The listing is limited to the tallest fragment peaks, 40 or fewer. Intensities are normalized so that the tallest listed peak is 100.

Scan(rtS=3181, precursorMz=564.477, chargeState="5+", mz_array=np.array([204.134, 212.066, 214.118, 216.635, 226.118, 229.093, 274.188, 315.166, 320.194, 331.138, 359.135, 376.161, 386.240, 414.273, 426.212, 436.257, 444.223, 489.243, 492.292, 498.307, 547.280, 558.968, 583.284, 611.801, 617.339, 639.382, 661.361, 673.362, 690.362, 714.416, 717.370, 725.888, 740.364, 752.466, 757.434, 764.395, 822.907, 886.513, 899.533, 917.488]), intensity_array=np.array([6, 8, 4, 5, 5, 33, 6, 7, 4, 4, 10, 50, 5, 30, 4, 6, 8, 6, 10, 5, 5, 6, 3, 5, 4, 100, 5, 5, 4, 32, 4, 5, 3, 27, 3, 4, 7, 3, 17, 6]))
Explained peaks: 757.43 is y(6); 822.91 is y(14)++; 498.31 is b(5); 661.36 is b(6)
Suggested sequence: ALKGQYNFDHPDAFDNDLMHKTLK
Reliability: tentative, 60%
Other possibilities: -
Precursor neutral mass: 2817.349 Da
Likely co-fragmented peptide: NNFIPQPIGK/2 at m/z 564.31, with 204.13 is y(2); 229.09 is b(2); 376.16 is b(3); 414.27 is y(4); 489.24 is b(4); 639.38 is y(6); 752.47 is y(7); 899.53 is y(8)

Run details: The biological source of the sample is Mus musculus. Sample conditions: strain: NRAS-mutated mouse melanoma cells; material: cultured melanoma cells; medium: HAM F-12 with 10% fetal bovine serum; extract: anti-ARAF immunoprecipitation, on-bead tryptic digest. Cleaved with trypsin. Tandem mass spectra were obtained on Q Exactive HF-X by means of HCD fragmentation.